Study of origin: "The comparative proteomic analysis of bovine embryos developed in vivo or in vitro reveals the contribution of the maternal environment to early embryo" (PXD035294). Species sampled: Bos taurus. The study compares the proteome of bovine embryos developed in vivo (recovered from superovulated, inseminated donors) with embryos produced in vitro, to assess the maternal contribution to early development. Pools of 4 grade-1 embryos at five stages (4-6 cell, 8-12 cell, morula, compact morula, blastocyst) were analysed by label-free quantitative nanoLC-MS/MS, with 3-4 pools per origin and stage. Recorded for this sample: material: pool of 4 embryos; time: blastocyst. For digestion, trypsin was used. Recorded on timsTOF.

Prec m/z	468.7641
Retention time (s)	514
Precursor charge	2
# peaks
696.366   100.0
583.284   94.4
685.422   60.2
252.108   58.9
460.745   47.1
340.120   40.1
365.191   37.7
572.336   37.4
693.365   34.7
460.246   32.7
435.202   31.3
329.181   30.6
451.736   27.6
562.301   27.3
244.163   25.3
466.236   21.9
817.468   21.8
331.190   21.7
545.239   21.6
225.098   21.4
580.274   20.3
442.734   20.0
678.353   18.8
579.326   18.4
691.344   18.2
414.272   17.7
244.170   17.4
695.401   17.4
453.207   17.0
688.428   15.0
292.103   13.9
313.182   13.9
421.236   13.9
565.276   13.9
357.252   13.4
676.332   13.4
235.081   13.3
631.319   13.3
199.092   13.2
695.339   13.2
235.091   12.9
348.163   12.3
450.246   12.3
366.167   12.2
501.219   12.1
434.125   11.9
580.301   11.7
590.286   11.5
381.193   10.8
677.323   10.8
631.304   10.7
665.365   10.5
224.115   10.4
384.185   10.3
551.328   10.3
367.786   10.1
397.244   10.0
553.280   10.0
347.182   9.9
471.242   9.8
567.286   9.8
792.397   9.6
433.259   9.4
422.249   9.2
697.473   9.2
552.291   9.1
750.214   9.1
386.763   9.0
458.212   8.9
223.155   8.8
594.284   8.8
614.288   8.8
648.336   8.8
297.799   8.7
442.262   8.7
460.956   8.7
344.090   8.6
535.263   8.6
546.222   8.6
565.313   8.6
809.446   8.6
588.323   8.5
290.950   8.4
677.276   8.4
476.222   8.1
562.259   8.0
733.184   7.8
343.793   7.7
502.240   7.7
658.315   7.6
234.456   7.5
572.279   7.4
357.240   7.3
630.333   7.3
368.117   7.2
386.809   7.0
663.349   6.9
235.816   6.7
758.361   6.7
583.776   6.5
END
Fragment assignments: 224.115 (a2), 235.081 (b2-NH3), 244.163 (y2), 252.108 (b2), 329.181 (int. LTN), 347.182 (b6²⁺), 348.163 (b3-NH3), 357.252 (y3), 365.191 (b3), 442.262 (int. LTNL), 460.246 (precursor-NH3²⁺), 466.236 (b4), 562.259 (b5-H2O), 572.336 (y5), 580.274 (b5), 665.365 (a6), 676.332 (b6-NH3), 685.422 (y6), 693.365 (b6)
Likeliest peptide: NHLTNLPK
Confidence: 98%
Precursor error: -5.6 ppm
Share of listed intensity explained: 28%
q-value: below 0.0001
Observed mass: 935.514 Da
Order not shown by the fragments: N1-H2, P7-K8
Apparently also in the isolation window: ELIDHSPK (2+), giving 471.242 (b4), 583.284 (y5), 696.366 (y6), 809.446 (y7)